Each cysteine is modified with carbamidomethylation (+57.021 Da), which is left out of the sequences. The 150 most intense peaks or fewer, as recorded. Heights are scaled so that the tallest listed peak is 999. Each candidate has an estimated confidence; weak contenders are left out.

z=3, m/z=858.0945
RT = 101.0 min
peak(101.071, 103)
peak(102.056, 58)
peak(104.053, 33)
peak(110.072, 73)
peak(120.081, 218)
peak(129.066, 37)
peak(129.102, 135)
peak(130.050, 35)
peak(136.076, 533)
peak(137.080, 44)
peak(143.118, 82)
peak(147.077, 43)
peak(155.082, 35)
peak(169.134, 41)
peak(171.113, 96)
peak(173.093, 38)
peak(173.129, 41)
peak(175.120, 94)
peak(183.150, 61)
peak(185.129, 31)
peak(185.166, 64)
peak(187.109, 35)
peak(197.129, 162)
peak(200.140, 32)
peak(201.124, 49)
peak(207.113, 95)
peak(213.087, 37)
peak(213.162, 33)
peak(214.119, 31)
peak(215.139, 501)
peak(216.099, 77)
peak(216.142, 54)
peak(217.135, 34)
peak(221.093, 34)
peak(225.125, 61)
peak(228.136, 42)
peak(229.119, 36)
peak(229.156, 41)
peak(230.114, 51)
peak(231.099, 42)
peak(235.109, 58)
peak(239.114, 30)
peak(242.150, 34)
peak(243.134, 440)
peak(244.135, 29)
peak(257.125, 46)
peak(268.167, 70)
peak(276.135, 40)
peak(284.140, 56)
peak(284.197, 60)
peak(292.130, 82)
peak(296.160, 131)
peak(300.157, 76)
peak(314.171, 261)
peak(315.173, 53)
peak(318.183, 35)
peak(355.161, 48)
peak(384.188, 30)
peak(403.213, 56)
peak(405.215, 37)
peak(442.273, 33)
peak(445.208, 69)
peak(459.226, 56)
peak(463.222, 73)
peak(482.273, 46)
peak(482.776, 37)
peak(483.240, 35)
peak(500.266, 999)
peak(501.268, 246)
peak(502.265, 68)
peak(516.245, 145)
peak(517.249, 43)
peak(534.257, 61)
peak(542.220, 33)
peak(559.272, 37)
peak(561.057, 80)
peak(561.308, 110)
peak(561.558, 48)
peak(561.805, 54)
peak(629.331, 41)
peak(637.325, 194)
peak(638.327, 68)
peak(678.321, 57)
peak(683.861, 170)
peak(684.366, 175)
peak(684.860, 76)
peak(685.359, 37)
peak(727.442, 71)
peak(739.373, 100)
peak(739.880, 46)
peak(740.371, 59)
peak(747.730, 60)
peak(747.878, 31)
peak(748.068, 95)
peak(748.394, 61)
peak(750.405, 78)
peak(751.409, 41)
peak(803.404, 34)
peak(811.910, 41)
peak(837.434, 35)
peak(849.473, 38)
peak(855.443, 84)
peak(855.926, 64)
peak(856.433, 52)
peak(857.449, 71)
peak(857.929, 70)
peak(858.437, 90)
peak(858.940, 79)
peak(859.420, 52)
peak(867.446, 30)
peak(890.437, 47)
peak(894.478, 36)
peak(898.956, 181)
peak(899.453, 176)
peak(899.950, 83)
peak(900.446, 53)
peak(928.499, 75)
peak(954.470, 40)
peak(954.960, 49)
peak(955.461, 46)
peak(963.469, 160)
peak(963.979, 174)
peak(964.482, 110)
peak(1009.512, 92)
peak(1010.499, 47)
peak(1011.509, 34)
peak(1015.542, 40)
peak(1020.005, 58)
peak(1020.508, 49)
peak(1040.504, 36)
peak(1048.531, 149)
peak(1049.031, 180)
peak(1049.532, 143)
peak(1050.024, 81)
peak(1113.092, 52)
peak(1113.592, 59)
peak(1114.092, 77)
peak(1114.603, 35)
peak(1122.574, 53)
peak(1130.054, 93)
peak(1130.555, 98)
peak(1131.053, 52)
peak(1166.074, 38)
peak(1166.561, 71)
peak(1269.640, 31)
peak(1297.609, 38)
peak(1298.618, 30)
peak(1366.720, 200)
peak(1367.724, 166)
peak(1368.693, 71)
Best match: ELAYGLESSQQPFLCVLHPPMR
Confidence in the match: very high
Modified residues: only the fixed ones; Monoisotopic mass: 2571.2614 Da; Error: +0.1 ppm; Bond coverage: 19 of 21; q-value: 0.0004; Protein: Glycosyltransferase (AXG93_3104s1150, A0A176WR83); Species: Marchantia polymorpha; Precursor neutral mass: 2571.262 Da; Order not shown by the fragments: E1-L2, P20-M21
Interpreted peaks:
y1: 175.120
y3: 403.213
y4: 500.266
y5: 637.325
y6: 750.405
y7: 849.473
y8: 1009.512
y9: 1122.574
y10: 1269.640
y11: 1366.720
y11++: 683.861
y12++: 747.878
y13++: 811.910
y14++: 855.443
y15++: 898.956
y16++: 963.469
y17++: 1020.005
y18++: 1048.531
y19++: 1130.054
b2: 243.134
b3: 314.171
b5: 534.257
y4-NH3: 483.240
y12-NH3++: 739.373
y13-NH3++: 803.404
y15-NH3++: 890.437
y16-H2O++: 954.470
y16-NH3++: 954.960
b2-H2O: 225.125
b3-H2O: 296.160
b4-H2O: 459.226
b5-H2O: 516.245
b6-H2O: 629.331
a1: 102.056
a2: 215.139
internal-GL-CO: 143.118
internal-GL: 171.113
internal-LA: 185.129
internal-VL-CO: 185.166
internal-AY-CO: 207.113
internal-VL: 213.162
internal-SQ: 216.099
internal-YG: 221.093
internal-AY: 235.109
internal-QQ: 257.125
internal-AYG: 292.130
internal-GLE: 300.157
internal-LAYG: 405.215
internal-YGLE: 463.222
immonium Q: 101.071
immonium M: 104.053
immonium H: 110.072
immonium F: 120.081
immonium Y: 136.076
immonium Y isotope: 137.080
a2 isotope: 216.142
b2 isotope: 244.135
b3 isotope: 315.173
y4 isotope: 501.268
b5-H2O isotope: 517.249
y5 isotope: 638.327
y11++ isotope: 684.366
y12-NH3++ isotope: 739.880
y6 isotope: 751.409
y15++ isotope: 899.453
y15++ 2nd isotope: 899.950
y15++ 3rd isotope: 900.446
y16-NH3++ isotope: 955.461
y17++ isotope: 1020.508
y18++ isotope: 1049.031
y18++ 2nd isotope: 1049.532
y19++ isotope: 1130.555
y19++ 2nd isotope: 1131.053
y11 isotope: 1367.724

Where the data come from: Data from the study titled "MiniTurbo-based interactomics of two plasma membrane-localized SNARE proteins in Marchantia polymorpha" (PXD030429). Derived from Marchantia polymorpha. The proteins underwent trypsin digestion. Spectra were recorded on Q Exactive using HCD fragmentation.